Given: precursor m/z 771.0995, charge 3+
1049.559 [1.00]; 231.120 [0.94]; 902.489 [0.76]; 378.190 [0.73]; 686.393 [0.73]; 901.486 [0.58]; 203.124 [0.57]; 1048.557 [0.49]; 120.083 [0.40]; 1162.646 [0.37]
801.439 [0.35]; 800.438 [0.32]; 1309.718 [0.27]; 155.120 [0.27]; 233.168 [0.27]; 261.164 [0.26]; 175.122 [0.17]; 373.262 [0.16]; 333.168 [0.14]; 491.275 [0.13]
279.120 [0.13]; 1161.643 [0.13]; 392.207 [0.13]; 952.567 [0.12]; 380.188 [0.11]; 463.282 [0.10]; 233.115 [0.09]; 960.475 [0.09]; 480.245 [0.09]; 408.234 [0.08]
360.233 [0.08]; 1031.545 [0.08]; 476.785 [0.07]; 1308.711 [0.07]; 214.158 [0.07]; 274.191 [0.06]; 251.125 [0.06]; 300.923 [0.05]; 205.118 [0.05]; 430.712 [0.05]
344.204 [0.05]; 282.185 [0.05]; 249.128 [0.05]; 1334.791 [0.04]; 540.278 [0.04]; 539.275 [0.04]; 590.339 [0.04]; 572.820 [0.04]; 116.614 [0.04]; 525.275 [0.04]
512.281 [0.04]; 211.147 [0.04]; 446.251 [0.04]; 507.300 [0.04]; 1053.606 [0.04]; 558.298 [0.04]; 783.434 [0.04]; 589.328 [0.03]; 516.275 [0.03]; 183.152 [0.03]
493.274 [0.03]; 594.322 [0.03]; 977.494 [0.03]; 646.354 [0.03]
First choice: QIAAMHPEVPLATPALLFYTK
Chance of being right: 0.90
Other possibilities: none close
Modified residues: none | Molecular formula: C109H171N25O28S | Share of listed intensity explained: 10% | Bond coverage: 5 of 20 | Observed mass: 2310.277 Da
Identified fragments:
1049.559 [1.00] "none"; 231.120 [0.94] "none"; 902.489 [0.76] "none"; 378.190 [0.73] "none"; 686.393 [0.73] "none"; 901.486 [0.58] "none"; 203.124 [0.57] "none"; 1048.557 [0.49] "none"; 120.083 [0.40] "imm(F)"; 1162.646 [0.37] "none"
801.439 [0.35] "none"; 800.438 [0.32] "none"; 1309.718 [0.27] "none"; 155.120 [0.27] "none"; 233.168 [0.27] "none"; 261.164 [0.26] "none"; 175.122 [0.17] "none"; 373.262 [0.16] "none"; 333.168 [0.14] "none"; 491.275 [0.13] "none"
279.120 [0.13] "none"; 1161.643 [0.13] "none"; 392.207 [0.13] "none"; 952.567 [0.12] "y8"; 380.188 [0.11] "none"; 463.282 [0.10] "none"; 233.115 [0.09] "none"; 960.475 [0.09] "b9-NH3"; 480.245 [0.09] "b9-H2O++"; 408.234 [0.08] "none"
360.233 [0.08] "none"; 1031.545 [0.08] "none"; 476.785 [0.07] "y8++"; 1308.711 [0.07] "none"; 214.158 [0.07] "a2"; 274.191 [0.06] "none"; 251.125 [0.06] "none"; 300.923 [0.05] "none"; 205.118 [0.05] "none"; 430.712 [0.05] "b8-H2O++"
344.204 [0.05] "none"; 282.185 [0.05] "none"; 249.128 [0.05] "none"; 1334.791 [0.04] "y12"; 540.278 [0.04] "y4-H2O"; 539.275 [0.04] "none"; 590.339 [0.04] "none"; 572.820 [0.04] "none"; 116.614 [0.04] "none"; 525.275 [0.04] "none"
512.281 [0.04] "none"; 211.147 [0.04] "none"; 446.251 [0.04] "none"; 507.300 [0.04] "none"; 1053.606 [0.04] "y9"; 558.298 [0.04] "y4"; 783.434 [0.04] "none"; 589.328 [0.03] "none"; 516.275 [0.03] "none"; 183.152 [0.03] "none"
493.274 [0.03] "none"; 594.322 [0.03] "b11++"; 977.494 [0.03] "b9"; 646.354 [0.03] "none"
Looks chimeric with: VMFLFTNPTDVVR (2+), giving y1 175.122, b2 231.120, y2 274.191, y3 373.262, b3 378.190, b4 491.275, y6 686.393, y7 800.438, y8 901.486, y9 1048.557, y10 1161.643, y11 1308.711

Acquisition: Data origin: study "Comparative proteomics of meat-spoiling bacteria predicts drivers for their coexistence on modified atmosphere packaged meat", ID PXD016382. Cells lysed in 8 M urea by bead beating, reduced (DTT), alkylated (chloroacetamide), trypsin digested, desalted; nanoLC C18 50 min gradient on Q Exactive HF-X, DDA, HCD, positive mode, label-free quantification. Conditions of this sample: material: bacterial cells; medium: meat simulation medium; time: exponential growth phase. The proteins were cleaved with trypsin. Acquisition details: instrument Q Exactive HF-X, fragmentation HCD.